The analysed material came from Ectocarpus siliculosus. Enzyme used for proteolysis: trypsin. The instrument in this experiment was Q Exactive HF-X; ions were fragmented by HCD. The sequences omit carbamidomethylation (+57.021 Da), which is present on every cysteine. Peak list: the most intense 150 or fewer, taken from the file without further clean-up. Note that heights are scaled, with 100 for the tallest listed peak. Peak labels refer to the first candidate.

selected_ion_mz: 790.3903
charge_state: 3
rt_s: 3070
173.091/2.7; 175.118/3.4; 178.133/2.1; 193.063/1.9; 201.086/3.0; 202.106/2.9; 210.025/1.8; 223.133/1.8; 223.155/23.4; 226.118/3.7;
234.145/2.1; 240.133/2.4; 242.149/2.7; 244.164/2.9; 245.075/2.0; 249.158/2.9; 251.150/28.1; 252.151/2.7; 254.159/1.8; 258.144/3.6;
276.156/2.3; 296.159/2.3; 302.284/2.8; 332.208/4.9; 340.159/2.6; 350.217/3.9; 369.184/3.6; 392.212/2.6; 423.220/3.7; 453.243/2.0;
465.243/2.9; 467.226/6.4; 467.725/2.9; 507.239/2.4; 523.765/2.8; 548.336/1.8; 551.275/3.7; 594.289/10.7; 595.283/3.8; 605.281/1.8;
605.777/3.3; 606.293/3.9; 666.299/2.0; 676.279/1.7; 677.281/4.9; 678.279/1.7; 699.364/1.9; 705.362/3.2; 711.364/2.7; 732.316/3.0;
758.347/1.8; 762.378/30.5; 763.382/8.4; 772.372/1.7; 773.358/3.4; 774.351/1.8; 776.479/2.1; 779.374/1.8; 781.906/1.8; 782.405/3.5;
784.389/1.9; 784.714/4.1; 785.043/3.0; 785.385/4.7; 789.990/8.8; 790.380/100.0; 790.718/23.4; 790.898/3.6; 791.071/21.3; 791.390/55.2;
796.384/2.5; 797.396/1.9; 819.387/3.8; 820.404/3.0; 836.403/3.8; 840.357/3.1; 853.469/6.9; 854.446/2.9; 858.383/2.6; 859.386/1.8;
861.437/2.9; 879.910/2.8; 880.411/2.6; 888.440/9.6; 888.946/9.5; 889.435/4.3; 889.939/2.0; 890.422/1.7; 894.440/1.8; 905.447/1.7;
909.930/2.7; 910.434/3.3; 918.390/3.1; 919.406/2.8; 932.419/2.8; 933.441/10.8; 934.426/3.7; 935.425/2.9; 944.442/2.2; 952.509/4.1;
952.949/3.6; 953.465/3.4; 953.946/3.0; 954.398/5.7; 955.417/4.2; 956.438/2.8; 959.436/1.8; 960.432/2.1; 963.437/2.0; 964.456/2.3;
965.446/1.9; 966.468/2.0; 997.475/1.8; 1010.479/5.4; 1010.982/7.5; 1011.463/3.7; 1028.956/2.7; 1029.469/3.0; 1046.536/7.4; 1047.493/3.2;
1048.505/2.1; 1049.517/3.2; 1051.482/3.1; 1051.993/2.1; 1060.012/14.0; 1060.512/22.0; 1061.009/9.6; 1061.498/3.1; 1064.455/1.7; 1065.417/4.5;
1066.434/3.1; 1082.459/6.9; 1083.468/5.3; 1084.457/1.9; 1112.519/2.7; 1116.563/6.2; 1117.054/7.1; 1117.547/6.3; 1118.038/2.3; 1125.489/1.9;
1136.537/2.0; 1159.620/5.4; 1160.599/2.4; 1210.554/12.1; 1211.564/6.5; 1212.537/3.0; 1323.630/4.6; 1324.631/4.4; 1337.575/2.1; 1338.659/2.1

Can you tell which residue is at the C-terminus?
Lysine (K)

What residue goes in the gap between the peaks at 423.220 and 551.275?
The peaks are 128.055 apart, matching glutamine (Q) with residue mass 128.059.

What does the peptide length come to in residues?
Residue count: 19.

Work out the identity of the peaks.
y2: 276.16
y3: 423.22
y4: 551.28
y6: 840.36
y7: 954.40
y8: 1082.46
y9: 1210.55
y9^2+: 605.78
y10: 1323.63
y14^2+: 888.44
y15^2+: 952.95
y16^2+: 1010.48
y17^2+: 1060.01
y18^2+: 1116.56
b2: 251.15
b3: 350.22
b4: 465.24
b5: 594.29
b7: 819.39
b8: 933.44
b8^2+: 467.23
b9: 1046.54
b9^2+: 523.77
b10: 1159.62
b15^2+: 909.93
b17^2+: 1047.49
y2-H2O: 258.14
y8-H2O: 1064.46
y8-NH3: 1065.42
y14-NH3^2+: 879.91
y15-NH3^2+: 944.44
y17-NH3^2+: 1051.48
b3-H2O: 332.21
b14-H2O^2+: 836.40
b16-NH3^2+: 965.45
a2: 223.16
a8: 905.45
precursor-H2O^3+: 784.39
precursor-NH3^3+: 784.71
int. PQ: 226.12
int. DE: 245.08
int. PQN: 340.16
int. PQNL: 453.24
b2 isotope: 252.15
b8^2+ isotope: 467.73
precursor-NH3^3+ isotope: 785.04
y14-NH3^2+ isotope: 880.41
y14^2+ isotope: 888.95
b15^2+ isotope: 910.43
y16^2+ isotope: 1010.98
y17^2+ isotope: 1060.51
y17^2+ 2nd isotope: 1061.01
y8 isotope: 1083.47
y9 isotope: 1211.56
y10 isotope: 1324.63

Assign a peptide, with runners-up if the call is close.
1) HLVDEPQNLIKQNCD[Methyl]QFEK 95%

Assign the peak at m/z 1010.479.
m/z 1010.479 is assigned as y16^2+, that is, the last 16 residues (DEPQNLIKQNCDQFEK), charge 2+.